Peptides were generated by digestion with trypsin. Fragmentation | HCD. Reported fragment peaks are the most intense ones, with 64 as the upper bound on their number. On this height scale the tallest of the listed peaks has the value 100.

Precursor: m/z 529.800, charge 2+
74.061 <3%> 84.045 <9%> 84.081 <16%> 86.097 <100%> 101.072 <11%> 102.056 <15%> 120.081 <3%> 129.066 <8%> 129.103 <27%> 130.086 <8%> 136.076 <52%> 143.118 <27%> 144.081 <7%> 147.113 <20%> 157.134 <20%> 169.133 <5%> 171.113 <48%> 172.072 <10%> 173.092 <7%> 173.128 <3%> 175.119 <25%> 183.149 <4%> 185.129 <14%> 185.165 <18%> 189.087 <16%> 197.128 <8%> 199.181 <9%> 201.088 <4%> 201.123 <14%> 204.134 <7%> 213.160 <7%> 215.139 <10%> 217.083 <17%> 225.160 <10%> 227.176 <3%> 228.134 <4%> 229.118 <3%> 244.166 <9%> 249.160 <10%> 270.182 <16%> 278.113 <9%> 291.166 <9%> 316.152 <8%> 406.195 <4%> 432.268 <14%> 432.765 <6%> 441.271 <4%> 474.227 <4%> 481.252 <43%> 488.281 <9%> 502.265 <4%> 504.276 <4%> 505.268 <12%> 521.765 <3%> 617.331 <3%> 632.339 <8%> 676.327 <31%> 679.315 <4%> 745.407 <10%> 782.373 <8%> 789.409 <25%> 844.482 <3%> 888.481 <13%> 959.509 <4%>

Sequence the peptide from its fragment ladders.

The precursor at m/z 529.800 with charge 2+ has a neutral mass of 1057.585 Da.

The y ions, taken from the C-terminus, build up from water plus a proton (19.018):
y1 147.113: +128.095 = K
y2 204.134: +57.021 = G
y3 291.166: +87.032 = S
y4 406.195: +115.029 = D
y(n) 676.327: +270.132 = a gap (could be N + R, in either order)
y(n) 789.409: +113.082 = L/I
y(n) 888.481: +99.072 = V
y(n) 959.509: +71.028 = A
Last y ion to MH+: 99.08 = V

b series, read from the N-terminus, beginning at a proton (1.007):
b2 171.113: +170.106 = a gap (could be A + V, or G + L/I, in either order)
b3 270.182: +99.069 = V

Reading, N- to C-terminus: VAVL<270.132>DSGK (unresolved stretches are given as masses). L is written for L/I.

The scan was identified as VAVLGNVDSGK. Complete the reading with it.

270.132 = GNV (calculated 270.133)
Calculated mass 1057.577 Da; observed 1057.585 Da.

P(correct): 0.90
Peaks accounted for: 147.113 y1, 204.134 y2, 291.166 y3, 406.195 y4, 676.327 y7, 789.409 y8, 888.481 y9, 959.509 y10, 171.113 b2, 270.182 b3, 129.103 y1-H2O, 130.086 y1-NH3, 143.118 a2, 84.081 imm. K-NH3, 86.097 imm. L/I